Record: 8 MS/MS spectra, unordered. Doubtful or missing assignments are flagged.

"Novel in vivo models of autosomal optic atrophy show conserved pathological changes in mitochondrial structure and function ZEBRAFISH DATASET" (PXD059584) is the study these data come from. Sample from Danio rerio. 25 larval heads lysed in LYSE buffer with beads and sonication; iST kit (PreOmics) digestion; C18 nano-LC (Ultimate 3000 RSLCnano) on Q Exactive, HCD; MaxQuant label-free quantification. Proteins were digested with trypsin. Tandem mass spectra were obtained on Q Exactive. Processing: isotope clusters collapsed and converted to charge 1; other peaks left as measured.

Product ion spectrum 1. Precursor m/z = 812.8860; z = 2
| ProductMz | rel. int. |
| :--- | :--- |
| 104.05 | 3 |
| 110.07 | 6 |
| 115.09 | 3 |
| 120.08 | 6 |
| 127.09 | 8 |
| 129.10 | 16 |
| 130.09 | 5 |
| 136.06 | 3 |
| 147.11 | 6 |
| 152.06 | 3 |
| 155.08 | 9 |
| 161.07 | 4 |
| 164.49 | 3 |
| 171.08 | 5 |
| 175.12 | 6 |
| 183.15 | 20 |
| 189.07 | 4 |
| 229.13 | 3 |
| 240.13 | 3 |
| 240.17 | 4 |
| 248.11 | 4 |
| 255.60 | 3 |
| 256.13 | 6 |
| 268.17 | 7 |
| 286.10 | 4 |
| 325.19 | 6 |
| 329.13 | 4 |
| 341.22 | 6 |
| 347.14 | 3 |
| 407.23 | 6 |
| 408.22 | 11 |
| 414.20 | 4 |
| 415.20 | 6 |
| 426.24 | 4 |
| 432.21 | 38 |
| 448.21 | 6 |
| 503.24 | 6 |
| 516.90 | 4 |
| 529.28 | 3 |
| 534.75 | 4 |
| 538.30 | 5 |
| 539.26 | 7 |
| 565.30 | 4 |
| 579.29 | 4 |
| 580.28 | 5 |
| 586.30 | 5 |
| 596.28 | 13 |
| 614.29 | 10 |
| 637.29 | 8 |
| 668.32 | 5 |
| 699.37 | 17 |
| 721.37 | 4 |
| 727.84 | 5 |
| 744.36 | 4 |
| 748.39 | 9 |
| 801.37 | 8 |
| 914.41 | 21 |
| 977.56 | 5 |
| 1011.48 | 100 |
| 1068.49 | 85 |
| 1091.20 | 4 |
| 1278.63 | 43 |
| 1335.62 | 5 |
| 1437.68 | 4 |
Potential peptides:
* GMTGPIGPP[+15.9949]GPSGAP[+15.9949]GDK - 0.75
* something else - 0.25
Peak annotations: 104.05 = imm M | 127.09 = GP-CO internal | 129.10 = y1-H2O | 130.09 = y1-NH3 | 147.11 = y1 | 155.08 = GP internal | 161.07 = a2 | 171.08 = P[+15.9949]G internal | 189.07 = b2 | 256.13 = TGP internal | 268.17 = GPI internal | 286.10 = P[+15.9949]GD internal | 325.19 = GPIG internal | 329.13 = b4-H2O | 347.14 = b4 | 414.20 = y4-H2O | 432.21 = y4 | 503.24 = y5 | 534.75 = y12 2+ | 539.26 = b6-H2O | 586.30 = a7 | 596.28 = b7-H2O | 614.29 = b7 | 668.32 = y15 2+ | 744.36 = y8 | 801.37 = y9 | 914.41 = y10 | 1011.48 = y11 | 1068.49 = y12 | 1278.63 = y14

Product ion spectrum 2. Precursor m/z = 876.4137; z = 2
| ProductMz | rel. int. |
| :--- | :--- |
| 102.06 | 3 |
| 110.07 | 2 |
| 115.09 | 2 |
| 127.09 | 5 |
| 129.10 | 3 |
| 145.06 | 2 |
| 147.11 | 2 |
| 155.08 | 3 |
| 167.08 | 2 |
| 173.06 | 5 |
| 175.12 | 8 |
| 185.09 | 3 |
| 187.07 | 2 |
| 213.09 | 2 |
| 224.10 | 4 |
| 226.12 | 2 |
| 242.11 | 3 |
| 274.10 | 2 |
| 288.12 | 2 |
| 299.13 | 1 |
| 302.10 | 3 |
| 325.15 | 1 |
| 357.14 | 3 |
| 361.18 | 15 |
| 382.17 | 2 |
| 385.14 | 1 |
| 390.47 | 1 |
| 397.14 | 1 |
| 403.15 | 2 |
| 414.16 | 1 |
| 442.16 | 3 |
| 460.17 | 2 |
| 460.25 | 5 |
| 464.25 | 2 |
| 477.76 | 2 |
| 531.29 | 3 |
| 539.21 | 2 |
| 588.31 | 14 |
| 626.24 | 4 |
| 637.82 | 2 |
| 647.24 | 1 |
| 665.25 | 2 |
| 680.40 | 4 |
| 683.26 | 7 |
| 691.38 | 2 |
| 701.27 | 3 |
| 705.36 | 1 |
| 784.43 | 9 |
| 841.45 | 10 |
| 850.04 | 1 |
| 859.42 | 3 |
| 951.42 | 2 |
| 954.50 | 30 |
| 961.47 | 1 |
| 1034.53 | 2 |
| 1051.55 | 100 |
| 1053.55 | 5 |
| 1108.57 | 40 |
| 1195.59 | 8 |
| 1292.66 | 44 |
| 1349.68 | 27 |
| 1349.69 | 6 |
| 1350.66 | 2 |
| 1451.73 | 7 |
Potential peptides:
* DGETGPSGPP[+15.9949]GPVGAVGER - 0.90
Modified residues: oxidation on P10 | Chemical formula: C72H114N22O29 | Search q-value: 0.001 | Order not fixed by the main ion series: D1-G2, P12-V13, G17-E18
Peak annotations: 102.06 = imm E | 127.09 = GP-CO internal | 145.06 = a2 | 155.08 = GP internal | 167.08 = PS-H2O internal | 173.06 = b2 | 175.12 = y1 | 185.09 = PS internal | 187.07 = GE internal | 224.10 = GPS-H2O internal | 242.11 = GPS internal | 274.10 = a3 | 288.12 = GET internal | 299.13 = GPSG internal | 302.10 = b3 | 325.15 = GPP[+15.9949]G internal | 361.18 = y3 | 385.14 = b4-H2O | 403.15 = b4 | 442.16 = b5-H2O | 460.17 = b5 | 460.25 = y4 | 464.25 = PP[+15.9949]GPV internal | 477.76 = y10 2+ | 531.29 = y5 | 539.21 = b6-H2O | 588.31 = y6 | 626.24 = b7-H2O | 637.82 = y14-H2O 2+ | 683.26 = b8-H2O | 701.27 = b8 | 784.43 = y8 | 841.45 = y9 | 954.50 = y10 | 1034.53 = y11-NH3 | 1051.55 = y11 | 1108.57 = y12 | 1195.59 = y13 | 1292.66 = y14 | 1349.68 = y15

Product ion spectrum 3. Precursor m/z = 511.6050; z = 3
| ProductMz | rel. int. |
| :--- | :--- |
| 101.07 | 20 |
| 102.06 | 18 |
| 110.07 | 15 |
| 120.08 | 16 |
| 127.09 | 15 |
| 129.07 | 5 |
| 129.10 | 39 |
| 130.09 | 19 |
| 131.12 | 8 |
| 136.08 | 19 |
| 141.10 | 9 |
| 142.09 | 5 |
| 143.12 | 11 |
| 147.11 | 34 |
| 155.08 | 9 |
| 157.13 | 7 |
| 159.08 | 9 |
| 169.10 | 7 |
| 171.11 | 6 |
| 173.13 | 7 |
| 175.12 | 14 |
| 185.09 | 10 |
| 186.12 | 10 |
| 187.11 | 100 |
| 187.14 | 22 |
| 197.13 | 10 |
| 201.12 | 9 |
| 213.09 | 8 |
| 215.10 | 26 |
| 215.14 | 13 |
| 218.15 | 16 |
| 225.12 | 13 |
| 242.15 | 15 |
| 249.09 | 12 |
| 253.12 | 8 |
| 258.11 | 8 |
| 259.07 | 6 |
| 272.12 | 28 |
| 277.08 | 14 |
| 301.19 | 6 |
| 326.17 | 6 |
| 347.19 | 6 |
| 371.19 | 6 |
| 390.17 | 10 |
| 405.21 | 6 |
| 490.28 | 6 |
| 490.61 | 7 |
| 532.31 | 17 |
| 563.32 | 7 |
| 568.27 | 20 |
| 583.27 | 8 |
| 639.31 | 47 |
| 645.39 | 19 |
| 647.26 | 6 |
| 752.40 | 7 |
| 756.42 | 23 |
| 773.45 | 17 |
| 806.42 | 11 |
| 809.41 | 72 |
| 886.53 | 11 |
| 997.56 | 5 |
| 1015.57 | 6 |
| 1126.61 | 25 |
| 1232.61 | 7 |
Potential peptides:
* M[+15.9949]ELQEIQLK[+57.0215]EAK - 0.35
* M[+15.9949]EIQEIQLK[+57.0215]EAK - 0.35
* something else - 0.30
Peak annotations for the leading candidate: 101.07 = imm Q | 102.06 = imm E | 129.10 = y1-H2O | 130.09 = y1-NH3 | 147.11 = y1 | 201.12 = y2-NH3 | 213.09 = b2-CH4SO | 218.15 = y2 | 249.09 = a2 | 259.07 = b2-H2O | 277.08 = b2 | 326.17 = b3-CH4SO | 347.19 = y3 | 371.19 = ELQ internal | 390.17 = b3 | 532.31 = y4 | 563.32 = y9-H2O 2+ | 583.27 = b5-CH4SO | 645.39 = y5 | 647.26 = b5 | 756.42 = y6-NH3 | 773.45 = y6 | 886.53 = y7 | 997.56 = y8-H2O | 1126.61 = y9-NH3

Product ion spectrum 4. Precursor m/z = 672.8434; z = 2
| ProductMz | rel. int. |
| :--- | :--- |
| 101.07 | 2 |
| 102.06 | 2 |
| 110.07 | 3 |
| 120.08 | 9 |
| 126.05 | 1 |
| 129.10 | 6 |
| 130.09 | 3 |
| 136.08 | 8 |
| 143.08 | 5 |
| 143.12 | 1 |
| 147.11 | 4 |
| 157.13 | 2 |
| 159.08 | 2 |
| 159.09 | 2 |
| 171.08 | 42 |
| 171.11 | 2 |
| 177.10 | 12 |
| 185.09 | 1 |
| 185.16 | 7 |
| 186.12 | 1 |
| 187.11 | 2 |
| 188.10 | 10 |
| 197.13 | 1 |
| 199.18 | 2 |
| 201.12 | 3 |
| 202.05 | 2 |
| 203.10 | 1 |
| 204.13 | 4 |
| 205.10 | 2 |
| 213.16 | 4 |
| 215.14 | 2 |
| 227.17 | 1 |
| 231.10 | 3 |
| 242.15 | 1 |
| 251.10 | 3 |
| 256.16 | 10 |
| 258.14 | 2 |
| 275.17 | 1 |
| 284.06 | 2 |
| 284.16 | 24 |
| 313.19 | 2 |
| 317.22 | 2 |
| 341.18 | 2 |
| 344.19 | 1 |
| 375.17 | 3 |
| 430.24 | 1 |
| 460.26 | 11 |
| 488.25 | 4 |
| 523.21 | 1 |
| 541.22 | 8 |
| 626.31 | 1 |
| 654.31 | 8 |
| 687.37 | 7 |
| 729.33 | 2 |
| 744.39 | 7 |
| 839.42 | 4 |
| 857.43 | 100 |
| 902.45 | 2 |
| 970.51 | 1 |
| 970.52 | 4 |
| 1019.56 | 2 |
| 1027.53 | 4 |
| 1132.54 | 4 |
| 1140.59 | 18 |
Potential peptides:
* GFP[+15.9949]GLP[+15.9949]GPSGEIGK - 0.90
Modified residues: oxidation on P3 and oxidation on P6 | Chemical formula: C60H93N15O20 | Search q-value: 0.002 | Order not fixed by the main ion series: G1-F2, P8-E11
Peak annotations: 102.06 = imm E | 120.08 = imm F | 129.10 = y1-H2O | 130.09 = y1-NH3 | 143.08 = P[+15.9949]G-CO internal | 143.12 = GL-CO internal | 147.11 = y1 | 171.08 = P[+15.9949]G internal | 171.11 = GL internal | 177.10 = a2 | 185.09 = PS internal | 186.12 = y2-H2O | 187.11 = y2-NH3 | 204.13 = y2 | 205.10 = b2 | 284.16 = P[+15.9949]GL internal | 317.22 = y3 | 341.18 = GLP[+15.9949]G internal | 344.19 = y7 2+ | 375.17 = b4 | 460.26 = a5 | 488.25 = b5 | 541.22 = P[+15.9949]GPSGE internal | 687.37 = y7 | 744.39 = y8 | 839.42 = y9-H2O | 857.43 = y9 | 970.52 = y10 | 1027.53 = y11 | 1140.59 = y12

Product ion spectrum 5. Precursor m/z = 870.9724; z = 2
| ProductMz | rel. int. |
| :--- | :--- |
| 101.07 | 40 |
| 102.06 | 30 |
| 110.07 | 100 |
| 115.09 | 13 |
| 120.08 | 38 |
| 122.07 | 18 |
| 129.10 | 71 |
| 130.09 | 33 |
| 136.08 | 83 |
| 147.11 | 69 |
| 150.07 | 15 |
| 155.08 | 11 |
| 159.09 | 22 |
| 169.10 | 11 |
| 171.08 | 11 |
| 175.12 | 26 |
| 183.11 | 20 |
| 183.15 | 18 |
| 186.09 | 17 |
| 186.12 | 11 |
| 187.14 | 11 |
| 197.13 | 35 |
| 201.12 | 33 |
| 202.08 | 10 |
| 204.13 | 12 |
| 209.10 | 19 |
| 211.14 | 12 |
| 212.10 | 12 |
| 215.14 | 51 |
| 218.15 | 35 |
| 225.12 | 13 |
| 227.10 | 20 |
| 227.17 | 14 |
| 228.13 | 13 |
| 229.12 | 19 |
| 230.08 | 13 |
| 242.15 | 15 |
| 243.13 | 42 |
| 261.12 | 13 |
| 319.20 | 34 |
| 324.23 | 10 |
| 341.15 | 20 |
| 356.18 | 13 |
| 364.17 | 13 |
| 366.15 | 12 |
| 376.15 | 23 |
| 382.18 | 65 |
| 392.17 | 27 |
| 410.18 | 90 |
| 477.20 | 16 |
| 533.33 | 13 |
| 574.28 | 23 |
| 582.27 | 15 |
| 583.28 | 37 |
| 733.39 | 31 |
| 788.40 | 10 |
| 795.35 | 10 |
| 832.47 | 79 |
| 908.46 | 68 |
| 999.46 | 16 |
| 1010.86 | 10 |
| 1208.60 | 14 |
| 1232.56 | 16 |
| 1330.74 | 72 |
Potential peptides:
* GGGTHPLLVPYDTLTAK with an M+1 precursor - 0.90
Modified residues: none | Chemical formula: C79H126N20O24 | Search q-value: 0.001 | Order not fixed by the main ion series: G1-H5, P6-L8, P10-D12, T13-L14
Peak annotations: 110.07 = imm H | 129.10 = y1-H2O | 130.09 = y1-NH3 | 136.08 = imm Y | 147.11 = y1 | 187.14 = TL-CO internal | 197.13 = VP internal | 201.12 = y2-NH3 | 215.14 = TL internal | 218.15 = y2 | 227.17 = LL internal | 261.12 = PY internal | 319.20 = y3 | 324.23 = PLL internal | 376.15 = PYD internal | 382.18 = a5 | 392.17 = b5-H2O | 410.18 = b5 | 477.20 = PYDT internal | 533.33 = y5 | 733.39 = b8 | 788.40 = b16-H2O 2+ | 832.47 = b9 | 908.46 = y8 | 1330.74 = y12

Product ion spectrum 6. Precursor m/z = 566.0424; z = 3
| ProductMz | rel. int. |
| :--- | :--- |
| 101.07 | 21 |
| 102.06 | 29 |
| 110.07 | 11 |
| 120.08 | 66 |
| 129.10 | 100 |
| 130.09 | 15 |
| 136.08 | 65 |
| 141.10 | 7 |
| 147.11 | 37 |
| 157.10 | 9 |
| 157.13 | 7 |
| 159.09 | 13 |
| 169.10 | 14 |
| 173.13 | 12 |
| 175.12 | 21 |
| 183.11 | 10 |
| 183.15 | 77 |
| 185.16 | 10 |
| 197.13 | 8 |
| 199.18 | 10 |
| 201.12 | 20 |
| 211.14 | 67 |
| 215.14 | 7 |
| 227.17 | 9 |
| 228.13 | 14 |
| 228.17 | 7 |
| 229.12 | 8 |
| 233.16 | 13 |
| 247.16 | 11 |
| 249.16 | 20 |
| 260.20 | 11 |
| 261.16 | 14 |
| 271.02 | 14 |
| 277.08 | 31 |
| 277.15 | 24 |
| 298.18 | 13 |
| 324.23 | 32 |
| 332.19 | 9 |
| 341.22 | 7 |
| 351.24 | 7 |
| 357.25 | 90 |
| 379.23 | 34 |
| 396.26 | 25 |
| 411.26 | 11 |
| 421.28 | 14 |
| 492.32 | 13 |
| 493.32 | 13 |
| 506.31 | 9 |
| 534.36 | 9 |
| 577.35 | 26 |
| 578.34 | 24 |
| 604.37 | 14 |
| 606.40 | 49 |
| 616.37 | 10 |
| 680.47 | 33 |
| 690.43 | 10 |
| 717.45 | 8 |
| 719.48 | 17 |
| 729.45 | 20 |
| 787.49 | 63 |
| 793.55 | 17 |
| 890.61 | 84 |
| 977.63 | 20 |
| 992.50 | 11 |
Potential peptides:
* KVPAPILSPLLPLPLK - 0.99
Modified residues: none | Chemical formula: C84H146N18O18 | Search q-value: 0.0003 | Cleavage: one end was not made by the enzyme | Order not fixed by the main ion series: K1-V2, P3-A4, L11-L13
Peak annotations: 129.10 = y1-H2O | 130.09 = y1-NH3 | 147.11 = y1 | 211.14 = b2-NH3 | 228.17 = b2 | 247.16 = b5 2+ | 260.20 = y2 | 298.18 = LSP internal | 324.23 = PIL internal | 351.24 = b7-H2O 2+ | 357.25 = y3 | 379.23 = b4-NH3 | 396.26 = b4 | 411.26 = PILS internal | 421.28 = PLLP internal | 492.32 = PAPIL internal | 493.32 = b5 | 606.40 = b6 | 680.47 = y6 | 719.48 = b7 | 793.55 = y7 | 890.61 = y8 | 977.63 = y9

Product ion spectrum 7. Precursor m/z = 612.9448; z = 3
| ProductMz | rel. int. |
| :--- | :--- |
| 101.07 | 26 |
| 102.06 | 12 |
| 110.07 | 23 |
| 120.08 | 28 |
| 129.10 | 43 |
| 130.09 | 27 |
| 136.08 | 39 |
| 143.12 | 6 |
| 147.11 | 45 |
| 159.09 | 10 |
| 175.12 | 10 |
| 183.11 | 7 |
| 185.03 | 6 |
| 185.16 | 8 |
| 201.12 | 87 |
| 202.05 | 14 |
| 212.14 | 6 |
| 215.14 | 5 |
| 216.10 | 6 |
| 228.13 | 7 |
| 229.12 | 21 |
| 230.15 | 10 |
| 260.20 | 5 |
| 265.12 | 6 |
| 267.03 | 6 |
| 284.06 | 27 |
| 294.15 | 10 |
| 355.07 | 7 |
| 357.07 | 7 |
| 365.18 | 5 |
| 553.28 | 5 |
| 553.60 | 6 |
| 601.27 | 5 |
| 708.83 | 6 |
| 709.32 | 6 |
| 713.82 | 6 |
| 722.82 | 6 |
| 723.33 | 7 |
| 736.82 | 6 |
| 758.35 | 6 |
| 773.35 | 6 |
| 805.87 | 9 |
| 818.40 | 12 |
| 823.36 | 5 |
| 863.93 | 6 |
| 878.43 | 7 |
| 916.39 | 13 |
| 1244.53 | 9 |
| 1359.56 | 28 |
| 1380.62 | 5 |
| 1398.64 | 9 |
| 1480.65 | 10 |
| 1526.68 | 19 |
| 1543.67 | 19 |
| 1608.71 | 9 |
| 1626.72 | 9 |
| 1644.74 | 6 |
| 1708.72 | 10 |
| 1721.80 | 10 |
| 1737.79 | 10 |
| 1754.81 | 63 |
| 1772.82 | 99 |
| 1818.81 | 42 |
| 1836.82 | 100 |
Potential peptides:
* DLQHRLDEAENLAM[+15.9949]K plus a calcium ion in place of two protons (+37.947 Da), site not determined - 0.90
Peak annotations: 101.07 = imm Q | 102.06 = imm E | 110.07 = imm H | 129.10 = y1-H2O | 130.09 = y1-NH3 | 147.11 = y1 | 201.12 = a2 | 229.12 = b2 | 230.15 = y2-CH4SO | 294.15 = y2 | 365.18 = y3 | 736.82 = b12 2+ | 1359.56 = b11 | 1480.65 = y12 | 1543.67 = b13 | 1608.71 = y13 | 1626.72 = b14-CH4SO | 1721.80 = y14 | 1836.82 = p

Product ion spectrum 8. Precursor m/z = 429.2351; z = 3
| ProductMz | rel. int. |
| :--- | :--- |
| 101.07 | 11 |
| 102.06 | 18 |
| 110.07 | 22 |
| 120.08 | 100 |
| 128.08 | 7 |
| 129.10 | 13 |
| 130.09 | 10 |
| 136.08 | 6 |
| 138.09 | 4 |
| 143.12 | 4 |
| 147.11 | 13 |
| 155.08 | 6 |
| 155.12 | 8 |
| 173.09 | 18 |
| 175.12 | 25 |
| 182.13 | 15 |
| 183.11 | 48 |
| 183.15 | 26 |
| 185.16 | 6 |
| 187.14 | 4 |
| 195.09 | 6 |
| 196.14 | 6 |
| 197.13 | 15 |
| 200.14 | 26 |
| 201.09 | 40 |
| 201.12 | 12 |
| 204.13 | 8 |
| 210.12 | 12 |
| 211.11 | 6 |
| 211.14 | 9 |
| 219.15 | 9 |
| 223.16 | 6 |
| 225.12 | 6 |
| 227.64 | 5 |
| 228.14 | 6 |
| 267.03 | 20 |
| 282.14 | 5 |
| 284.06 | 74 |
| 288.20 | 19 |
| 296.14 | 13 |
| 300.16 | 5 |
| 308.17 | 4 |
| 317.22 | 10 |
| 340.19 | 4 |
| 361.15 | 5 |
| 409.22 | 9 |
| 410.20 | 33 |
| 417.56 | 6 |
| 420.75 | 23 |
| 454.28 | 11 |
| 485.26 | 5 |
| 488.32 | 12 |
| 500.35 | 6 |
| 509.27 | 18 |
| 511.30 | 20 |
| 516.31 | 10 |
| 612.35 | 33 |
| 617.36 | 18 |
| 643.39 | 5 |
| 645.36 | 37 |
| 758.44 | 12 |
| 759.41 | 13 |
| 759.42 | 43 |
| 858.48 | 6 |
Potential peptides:
* QVAEVFTGHLGK - 0.99
Modified residues: none | Chemical formula: C58H92N16O17 | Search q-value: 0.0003 | Cleavage: one end was not made by the enzyme | Order not fixed by the main ion series: Q1-V2, A3-E4
Peak annotations: 101.07 = a1 | 102.06 = imm E | 110.07 = imm H | 120.08 = imm F | 129.10 = y1-H2O | 130.09 = y1-NH3 | 147.11 = y1 | 200.14 = a2 | 204.13 = y2 | 210.12 = b2-H2O | 211.11 = b2-NH3 | 227.64 = y4 2+ | 228.14 = b2 | 282.14 = b3-NH3 | 296.14 = TGH internal | 300.16 = VAE internal | 308.17 = GHL internal | 317.22 = y3 | 409.22 = TGHL internal | 410.20 = b4-H2O | 454.28 = y4 | 485.26 = y9-H2O 2+ | 509.27 = b5-H2O | 511.30 = y5 | 612.35 = y6 | 759.41 = y7 | 858.48 = y8